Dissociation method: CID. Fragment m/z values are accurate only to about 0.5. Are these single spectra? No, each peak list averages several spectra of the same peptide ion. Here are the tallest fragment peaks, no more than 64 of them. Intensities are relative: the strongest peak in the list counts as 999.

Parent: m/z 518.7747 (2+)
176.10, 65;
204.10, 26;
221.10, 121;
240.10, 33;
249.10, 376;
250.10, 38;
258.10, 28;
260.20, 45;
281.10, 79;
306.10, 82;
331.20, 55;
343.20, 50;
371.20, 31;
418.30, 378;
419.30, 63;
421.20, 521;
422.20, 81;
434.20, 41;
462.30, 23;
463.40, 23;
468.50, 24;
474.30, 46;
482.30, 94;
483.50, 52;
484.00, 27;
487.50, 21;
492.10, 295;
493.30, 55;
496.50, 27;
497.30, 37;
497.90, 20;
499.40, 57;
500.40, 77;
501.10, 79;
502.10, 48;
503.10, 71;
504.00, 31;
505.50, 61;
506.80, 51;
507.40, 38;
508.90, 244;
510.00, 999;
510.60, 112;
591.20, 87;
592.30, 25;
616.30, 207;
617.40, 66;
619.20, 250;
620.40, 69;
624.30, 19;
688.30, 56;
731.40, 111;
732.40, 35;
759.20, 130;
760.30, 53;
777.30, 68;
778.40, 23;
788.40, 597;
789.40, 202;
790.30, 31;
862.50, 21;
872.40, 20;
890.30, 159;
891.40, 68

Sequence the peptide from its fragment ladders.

The precursor ion (m/z 518.7747, charge 2+) has a neutral mass of 1035.535 Da.

Beginning at water plus a proton (19.018), read the y ions from the C-terminus:
y2 260.20: +241.18 = tentatively K/Q + L/I, order unknown
y3 331.20: +71.00 = A
y4 418.30: +87.10 = S
y6 616.30: +198.00 = tentatively P + T, or V + V, order unknown
y7 731.40: +115.10 = D
y8 788.40: +57.00 = G
Interval from the last y ion to the full peptide (MH+): 248.14 = tentatively F + T, or M(+15.99) + T, order unknown

b-ion ladder, read starting at the N-terminus, from a single proton (1.007):
b2 249.10: +248.09 = tentatively F + T, or M(+15.99) + T, order unknown
b3 306.10: +57.00 = G
b4 421.20: +115.10 = D
b6 619.20: +198.00 = tentatively P + T, or V + V, order unknown
b8 777.30: +158.10 = tentatively A + S, or G + T, order unknown
b9 890.30: +113.00 = L/I
Last b ion to whole peptide (MH+, less water): 128.23 = K/Q

Reading, N- to C-terminus: [gap 248.09]GD[gap 198.00]SAL(K/Q) (unresolved stretches are given as masses). Mass does not tell L from I, so L stands for either.

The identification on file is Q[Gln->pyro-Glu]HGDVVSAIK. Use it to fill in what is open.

Gap 248.09 -> Q[Gln->pyro-Glu]H (248.091)
Gap 198.00 -> VV (198.137)
Whole peptide: calculated 1035.535 Da, measured 1035.535.

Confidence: very strong
Labelled peaks:
221.10 a2
249.10 b2
260.20 y2
306.10 b3
331.20 y3
418.30 y4
419.30 y4 iso1
421.20 b4
422.20 b4 iso1
492.10 a5
503.10 b5-NH3
504.00 b5-NH3 iso1
510.00 prec-H2O^2
510.60 prec-NH3^2
591.20 a6
616.30 y6
617.40 y6 iso1
619.20 b6
688.30 b7-H2O
731.40 y7
732.40 y7 iso1
759.20 b8-H2O
777.30 b8
778.40 b8 iso1
788.40 y8
789.40 y8 iso1
872.40 b9-H2O
890.30 b9
891.40 b9 iso1